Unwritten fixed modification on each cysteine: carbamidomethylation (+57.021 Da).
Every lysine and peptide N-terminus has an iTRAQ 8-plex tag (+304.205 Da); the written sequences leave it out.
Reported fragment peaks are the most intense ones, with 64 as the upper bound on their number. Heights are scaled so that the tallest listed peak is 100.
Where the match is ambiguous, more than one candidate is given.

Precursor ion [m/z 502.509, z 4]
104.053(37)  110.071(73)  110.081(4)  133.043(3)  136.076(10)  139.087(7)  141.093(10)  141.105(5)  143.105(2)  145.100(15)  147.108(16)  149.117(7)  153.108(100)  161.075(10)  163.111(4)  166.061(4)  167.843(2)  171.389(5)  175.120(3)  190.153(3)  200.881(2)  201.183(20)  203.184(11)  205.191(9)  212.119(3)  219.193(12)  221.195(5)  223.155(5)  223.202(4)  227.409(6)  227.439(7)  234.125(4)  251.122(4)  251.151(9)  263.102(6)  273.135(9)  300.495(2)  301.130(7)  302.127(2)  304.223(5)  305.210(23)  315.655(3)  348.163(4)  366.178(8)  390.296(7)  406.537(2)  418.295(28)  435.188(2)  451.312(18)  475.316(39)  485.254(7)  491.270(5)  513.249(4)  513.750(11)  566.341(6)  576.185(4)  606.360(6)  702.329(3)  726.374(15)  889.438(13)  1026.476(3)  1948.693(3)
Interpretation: LGMFDLHYCDK
ID confidence: very strong
Close rivals: none
Theoretical neutral mass: 2006.0215 Da
Intensity explained: 45%
Precursor neutral mass: 2006.007 Da
Residues whose order the peaks leave open: F4-L6
Labelled peaks: Imm-H = 110.071, b2+ = 475.316, Imm-M = 104.053, b1+ = 418.295, whole tag = 305.210, y1+ = 451.312, y3+ = 726.374, y4+ = 889.438, y5++ = 513.750, Imm-Y = 136.076, internal DLH = 366.178, a1+ = 390.296, y2+ = 566.341, b3+ = 606.360, internal HYCD = 576.185, Imm-C(cam) = 133.043

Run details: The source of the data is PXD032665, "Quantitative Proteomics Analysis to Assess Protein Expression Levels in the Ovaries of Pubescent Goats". Taxonomy: Capra hircus. Experimental condition: strain: Anhui white goat; material: ovary; itraq mix: prepubertal and pubertal ovaries. Digestion: trypsin. Instrument | Q Exactive HF.